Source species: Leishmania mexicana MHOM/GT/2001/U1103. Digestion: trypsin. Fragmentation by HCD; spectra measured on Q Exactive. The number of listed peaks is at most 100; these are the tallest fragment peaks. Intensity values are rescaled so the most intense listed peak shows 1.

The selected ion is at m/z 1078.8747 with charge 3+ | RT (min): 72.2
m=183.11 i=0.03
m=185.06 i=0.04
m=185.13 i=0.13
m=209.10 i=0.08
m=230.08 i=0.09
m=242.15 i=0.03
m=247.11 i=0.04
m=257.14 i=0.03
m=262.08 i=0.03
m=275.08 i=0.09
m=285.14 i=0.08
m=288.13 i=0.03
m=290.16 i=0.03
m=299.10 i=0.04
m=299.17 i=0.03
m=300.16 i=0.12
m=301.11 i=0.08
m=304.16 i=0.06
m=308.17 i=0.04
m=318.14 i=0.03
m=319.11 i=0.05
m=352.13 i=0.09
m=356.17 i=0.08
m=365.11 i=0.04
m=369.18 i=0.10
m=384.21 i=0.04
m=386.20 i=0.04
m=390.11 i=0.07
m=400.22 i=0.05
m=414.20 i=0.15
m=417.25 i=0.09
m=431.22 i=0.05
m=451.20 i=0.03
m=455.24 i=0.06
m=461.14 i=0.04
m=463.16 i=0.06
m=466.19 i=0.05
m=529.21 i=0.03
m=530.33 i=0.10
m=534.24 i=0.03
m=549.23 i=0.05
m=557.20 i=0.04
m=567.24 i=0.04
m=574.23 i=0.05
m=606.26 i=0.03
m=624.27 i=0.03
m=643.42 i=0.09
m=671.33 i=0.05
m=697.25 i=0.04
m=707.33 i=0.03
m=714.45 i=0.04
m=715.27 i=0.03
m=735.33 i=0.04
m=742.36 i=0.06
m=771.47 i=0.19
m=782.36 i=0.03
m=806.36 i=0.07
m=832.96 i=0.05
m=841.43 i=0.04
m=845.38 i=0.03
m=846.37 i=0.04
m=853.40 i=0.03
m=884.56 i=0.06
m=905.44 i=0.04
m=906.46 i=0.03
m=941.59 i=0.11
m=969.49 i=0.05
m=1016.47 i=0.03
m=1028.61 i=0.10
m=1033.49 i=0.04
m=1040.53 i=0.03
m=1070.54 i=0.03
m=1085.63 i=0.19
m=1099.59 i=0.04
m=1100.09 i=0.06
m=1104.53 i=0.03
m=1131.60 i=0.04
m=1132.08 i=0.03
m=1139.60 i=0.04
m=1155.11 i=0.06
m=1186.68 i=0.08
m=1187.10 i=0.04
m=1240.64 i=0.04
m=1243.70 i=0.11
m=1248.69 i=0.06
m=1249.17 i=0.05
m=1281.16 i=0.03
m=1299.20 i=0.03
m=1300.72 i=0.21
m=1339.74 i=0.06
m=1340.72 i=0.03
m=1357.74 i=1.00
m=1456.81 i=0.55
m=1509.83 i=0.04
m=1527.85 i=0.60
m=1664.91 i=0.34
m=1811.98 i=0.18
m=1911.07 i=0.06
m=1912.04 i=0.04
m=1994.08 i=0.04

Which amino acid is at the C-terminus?
The residue is arginine (R).

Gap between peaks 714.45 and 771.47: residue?
For a gap of 57.02, the match is glycine (G), with residue mass 57.02.

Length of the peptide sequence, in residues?
32 amino acid residues.

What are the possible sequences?
LADNC(cam)TGLQGFM(ox)VFHAVGGGTGSGLGALLLER (high)

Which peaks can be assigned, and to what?
1357.74 (y15), 1527.85 (y17), 1456.81 (y16), 1664.91 (y18), 1300.72 (y14), 1085.63 (y11), 771.47 (y7), 1811.98 (y19), 414.20 (b4), 185.13 (b2), 300.16 (b3), 941.59 (y9), 1243.70 (y13), 1028.61 (y10), 530.33 (y4), 230.08 (int(DN)), 275.08 (int(NC(cam))), 352.13 (int(GFM(ox))), 643.42 (y5), 417.25 (y3), 285.14 (int(FH)), 1186.68 (y12), 209.10 (int(HA)), 356.17 (int(FHA)), 301.11 (int(ADN)), 390.11 (int(DNC(cam))), 1339.74 (y15-H2O), 1100.09 (y23-CH4SO 2+ isotope), 455.24 (int(VFHA)), 884.56 (y8), 304.16 (y2), 832.96 (y18 2+), 319.11 (int(C(cam)TG)), 574.23 (b5), 400.22 (y3-NH3), 1187.10 (y24-NH3 2+), 1131.60 (y23 2+), 1509.83 (y17-H2O), 384.21 (int(VFH)), 1099.59 (y23-CH4SO 2+), 1994.08 (y21-CH4SO), 557.20 (b5-NH3), 308.17 (int(HAV)), 714.45 (y6), 386.20 (a4), 461.14 (int(ADNC(cam))), 242.15 (int(LQ)), 451.20 (int(GFM(ox)V)), 1340.72 (y15-NH3), 257.14 (int(FH-CO)), 262.08 (int(C(cam)T)), 1016.47 (b20-NH3 2+), 715.27 (b7-NH3), 299.17 (int(GLQ)), 845.38 (b8)